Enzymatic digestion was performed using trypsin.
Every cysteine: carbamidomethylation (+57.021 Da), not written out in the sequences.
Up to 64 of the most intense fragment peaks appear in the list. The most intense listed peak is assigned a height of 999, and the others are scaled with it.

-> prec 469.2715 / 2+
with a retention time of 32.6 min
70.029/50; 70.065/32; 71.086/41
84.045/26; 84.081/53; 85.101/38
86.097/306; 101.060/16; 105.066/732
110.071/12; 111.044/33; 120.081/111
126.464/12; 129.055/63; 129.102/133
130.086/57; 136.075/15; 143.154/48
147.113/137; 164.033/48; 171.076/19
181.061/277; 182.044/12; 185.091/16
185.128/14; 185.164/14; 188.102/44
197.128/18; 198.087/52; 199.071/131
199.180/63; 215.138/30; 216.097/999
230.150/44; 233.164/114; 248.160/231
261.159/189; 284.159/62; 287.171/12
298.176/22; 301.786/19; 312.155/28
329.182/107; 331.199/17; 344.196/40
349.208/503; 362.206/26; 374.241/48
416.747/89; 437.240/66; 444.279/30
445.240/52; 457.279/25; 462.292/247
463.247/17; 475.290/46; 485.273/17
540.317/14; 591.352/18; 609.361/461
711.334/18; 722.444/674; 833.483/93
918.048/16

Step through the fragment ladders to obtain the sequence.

Neutral mass 936.528 Da (precursor m/z 469.2715, 2+).

y ladder, read from the C-terminal end, beginning with water plus a proton (19.018):
y1 147.113: +128.095 = K
y2 248.160: +101.047 = T
y3 349.208: +101.048 = T
y4 462.292: +113.084 = L/I
y5 609.361: +147.069 = F
y6 722.444: +113.083 = L/I
Difference between MH+ and the last y ion: 215.09 = tentatively N + T, or Q + S, order unknown

b ladder, starting at 1.007 for a proton, read from the N-terminus:
b2 216.097: +215.090 = tentatively N + T, or Q + S, order unknown
b3 329.182: +113.085 = L/I

These singly charged ions give only part of the sequence: {215.090}LFLTTK. I and L are not distinguished.

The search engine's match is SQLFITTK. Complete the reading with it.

215.090 = SQ (calculated 215.091)
Total: 936.528 Da calculated, 936.528 Da from the precursor.

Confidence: secure, 99%
Ion assignments: Q-17 immonium = 84.045, K-17 immonium = 84.081, L/I immonium = 86.097, F immonium = 120.081, y1-18 = 129.102, y1-17 = 130.086, y1 = 147.113, a2 = 188.102, internal-IT-18 = 197.128, b2-18 = 198.087, b2-17 = 199.071, internal-IT = 215.138, b2 = 216.097, y2-18 = 230.150, internal-LF-28 = 233.164, y2 = 248.160, internal-LF = 261.159, b3-17 = 312.155, b3 = 329.182, y3-18 = 331.199, internal-FIT-18 = 344.196, y3 = 349.208, internal-FIT = 362.206, internal-LFI = 374.241, y7-18^2 = 416.747, y4-18 = 444.279, y4 = 462.292, internal-LFIT = 475.290, y5-18 = 591.352, y5 = 609.361, y6 = 722.444, y7-17 = 833.483